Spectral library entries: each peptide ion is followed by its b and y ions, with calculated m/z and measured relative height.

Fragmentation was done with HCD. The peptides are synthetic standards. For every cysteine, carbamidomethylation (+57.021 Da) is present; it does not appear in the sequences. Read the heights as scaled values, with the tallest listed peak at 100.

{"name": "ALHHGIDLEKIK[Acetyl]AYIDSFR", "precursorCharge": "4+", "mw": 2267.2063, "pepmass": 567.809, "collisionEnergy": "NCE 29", "data": [[175.119, 5, "y1"], [185.128, 3, "b2"], [315.180, 5, "b6^2"], [319.169, 3, "y5^2"], [322.187, 9, "y2"], [372.693, 16, "b7^2"], [409.219, 30, "y3"], [429.235, 9, "b8^2"], [466.602, 9, "b12^3"], [490.281, 21, "b13^3"], [516.268, 4, "b5"], [524.246, 100, "y4"], [629.352, 3, "b6"], [637.330, 44, "y5"], [641.861, 8, "y10^2"], [649.683, 8, "y16^3"], [695.369, 21, "y17^3"], [699.399, 13, "b12^2"], [706.383, 10, "y11^2"], [734.917, 54, "b13^2"], [744.379, 3, "b7"], [762.925, 10, "y12^2"], [800.394, 19, "y6"], [816.449, 35, "b14^2"], [820.438, 20, "y13^2"], [871.431, 11, "y7"], [905.491, 9, "y15^2"], [986.505, 9, "b9"], [1041.536, 3, "y8"], [1042.550, 3, "y17^2"], [1154.620, 4, "y9"]]}

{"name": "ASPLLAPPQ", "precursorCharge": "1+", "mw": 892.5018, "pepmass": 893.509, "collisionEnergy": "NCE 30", "data": [[147.076, 3, "y1"], [244.129, 17, "y2"], [256.129, 1, "b3"], [341.182, 100, "y3"], [369.213, 3, "b4"], [412.219, 5, "y4"], [482.297, 5, "b5"], [553.334, 5, "b6"]]}

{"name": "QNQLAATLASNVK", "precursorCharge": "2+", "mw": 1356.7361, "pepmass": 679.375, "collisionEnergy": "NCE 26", "data": [[147.113, 7, "y1"], [243.109, 25, "b2"], [246.181, 3, "y2"], [360.224, 5, "y3"], [371.167, 26, "b3"], [447.256, 17, "y4"], [484.251, 13, "b4"], [518.293, 21, "y5"], [555.289, 7, "b5"], [558.325, 3, "y11^2"], [626.326, 3, "b6"], [631.377, 21, "y6"], [732.425, 43, "y7"], [803.462, 77, "y8"], [874.499, 100, "y9"], [987.583, 42, "y10"], [1115.642, 19, "y11"], [1229.685, 3, "y12"]]}

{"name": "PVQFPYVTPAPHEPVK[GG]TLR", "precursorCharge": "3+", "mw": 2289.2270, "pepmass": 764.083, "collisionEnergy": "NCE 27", "data": [[175.119, 5, "y1"], [197.128, 15, "b2"], [325.187, 42, "b3"], [472.255, 14, "b4"], [595.836, 11, "y9^2"], [667.848, 2, "b12^2"], [679.881, 20, "y11^2"], [730.404, 16, "y12^2"], [732.372, 3, "b6"], [779.939, 5, "y13^2"], [827.510, 17, "y6"], [861.470, 8, "y14^2"], [909.997, 100, "y15^2"], [956.552, 7, "y7"], [983.531, 33, "y16^2"], [1047.560, 14, "y17^2"], [1097.094, 4, "y18^2"], [1190.664, 9, "y9"], [1358.754, 18, "y11"], [1459.802, 6, "y12"]]}

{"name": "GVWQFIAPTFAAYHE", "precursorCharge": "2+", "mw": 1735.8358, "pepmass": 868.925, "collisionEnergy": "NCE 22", "data": [[285.119, 4, "y2"], [343.176, 11, "b3"], [448.183, 2, "y3"], [471.235, 17, "b4"], [519.220, 5, "y4"], [618.303, 35, "b5"], [697.841, 8, "y12^2"], [731.388, 31, "b6"], [737.325, 2, "y6"], [790.880, 26, "y13^2"], [802.425, 37, "b7"], [838.373, 2, "y7"], [935.426, 100, "y8"], [1006.463, 94, "y9"], [1119.547, 63, "y10"], [1266.615, 40, "y11"], [1394.674, 7, "y12"]]}